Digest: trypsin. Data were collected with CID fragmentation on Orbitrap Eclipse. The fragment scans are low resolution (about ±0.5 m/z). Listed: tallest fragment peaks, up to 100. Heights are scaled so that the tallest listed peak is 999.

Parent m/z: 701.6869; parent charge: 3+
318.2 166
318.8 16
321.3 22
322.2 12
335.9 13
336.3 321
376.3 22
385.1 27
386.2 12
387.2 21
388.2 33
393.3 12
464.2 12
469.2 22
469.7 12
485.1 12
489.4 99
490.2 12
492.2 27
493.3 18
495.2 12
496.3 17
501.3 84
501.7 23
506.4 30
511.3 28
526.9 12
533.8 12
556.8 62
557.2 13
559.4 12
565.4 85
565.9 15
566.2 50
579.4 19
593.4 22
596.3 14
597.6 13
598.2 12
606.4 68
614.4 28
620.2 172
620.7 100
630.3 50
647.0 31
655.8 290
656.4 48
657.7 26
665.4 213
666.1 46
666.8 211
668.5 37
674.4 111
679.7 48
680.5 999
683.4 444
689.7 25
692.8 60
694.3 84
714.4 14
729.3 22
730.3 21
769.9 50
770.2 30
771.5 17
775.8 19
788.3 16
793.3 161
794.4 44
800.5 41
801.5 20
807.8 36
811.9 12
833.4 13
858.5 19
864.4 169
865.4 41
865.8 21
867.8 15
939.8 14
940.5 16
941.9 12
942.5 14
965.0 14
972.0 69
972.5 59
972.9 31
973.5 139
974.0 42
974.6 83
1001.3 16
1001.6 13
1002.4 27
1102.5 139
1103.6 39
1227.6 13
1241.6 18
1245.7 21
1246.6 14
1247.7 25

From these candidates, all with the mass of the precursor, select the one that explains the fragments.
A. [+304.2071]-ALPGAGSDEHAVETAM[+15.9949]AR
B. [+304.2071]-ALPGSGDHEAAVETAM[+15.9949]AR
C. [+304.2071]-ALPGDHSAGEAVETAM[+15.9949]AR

A - [+304.2071]-ALPGAGSDEHAVETAM[+15.9949]AR.

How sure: high
Peaks accounted for: {"b1": 376.3, "b2": 489.4, "y9 2+": 501.3, "y5": 565.4, "b10 2+": 620.2, "b11 2+": 655.8, "y12 2+": 666.8, "y6": 694.3, "b13 2+": 769.9, "y7": 793.3, "y7 iso1": 794.4, "y16 2+": 807.8, "y8": 864.4, "y8 iso1": 865.4, "b8": 973.5, "b9": 1102.5, "b9 iso1": 1103.6, "y11": 1245.7, "y11 iso1": 1246.6}